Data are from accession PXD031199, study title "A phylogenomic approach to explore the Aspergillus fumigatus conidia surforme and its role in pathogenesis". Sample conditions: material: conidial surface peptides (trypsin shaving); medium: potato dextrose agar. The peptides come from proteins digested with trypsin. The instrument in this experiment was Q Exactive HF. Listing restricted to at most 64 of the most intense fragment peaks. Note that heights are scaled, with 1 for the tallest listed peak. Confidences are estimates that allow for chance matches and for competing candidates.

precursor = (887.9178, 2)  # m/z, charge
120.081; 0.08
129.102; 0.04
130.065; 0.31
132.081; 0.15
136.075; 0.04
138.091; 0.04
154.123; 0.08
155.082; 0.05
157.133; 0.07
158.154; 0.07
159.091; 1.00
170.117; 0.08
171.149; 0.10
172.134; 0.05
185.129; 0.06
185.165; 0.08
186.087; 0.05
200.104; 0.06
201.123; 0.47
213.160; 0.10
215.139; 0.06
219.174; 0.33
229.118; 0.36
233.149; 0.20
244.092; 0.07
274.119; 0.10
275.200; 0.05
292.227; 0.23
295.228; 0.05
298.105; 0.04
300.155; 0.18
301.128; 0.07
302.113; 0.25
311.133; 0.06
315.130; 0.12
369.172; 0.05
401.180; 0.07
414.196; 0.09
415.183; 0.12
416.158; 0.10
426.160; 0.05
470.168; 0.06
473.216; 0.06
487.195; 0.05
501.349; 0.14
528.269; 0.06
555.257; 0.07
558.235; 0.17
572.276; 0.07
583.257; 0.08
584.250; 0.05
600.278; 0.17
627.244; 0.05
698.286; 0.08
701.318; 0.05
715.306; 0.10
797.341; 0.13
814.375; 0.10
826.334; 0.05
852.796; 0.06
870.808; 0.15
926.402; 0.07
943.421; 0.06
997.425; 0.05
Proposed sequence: DLANWDVEAQDWVIT
Assignment confidence: 99%
Modified residues: none
Monoisotopic mass: 1773.8210 Da
Error: +0.0 ppm
Explained intensity: 59%
Measured neutral mass: 1773.821 Da
Termini: one end was not made by the enzyme
Order not fixed by the main ion series: D1-L2, A9-V13, I14-T15
Assigned peaks: 159.091 immonium W, 201.123 a2, 229.118 b2, 302.113 int. WD, 233.149 y2, 300.155 b3, 600.278 b5, 797.341 b7-NH3, 415.183 int. DVEA, 315.130 int. AQD, 416.158 int. NWD, 274.119 int. WD-CO, 213.160 int. VI, 715.306 b6, 814.375 b7, 414.196 b4, 185.165 int. VI-CO, 698.286 b6-NH3, 583.257 b5-NH3, 401.180 int. WDV, 301.128 int. NW, 157.133 int. LA-CO, 244.092 int. QD, 943.421 b8, 200.104 int. AQ, 185.129 int. LA, 215.139 y2-H2O, 487.195 int. ANWD, 997.425 b9-NH3, 186.087 int. AN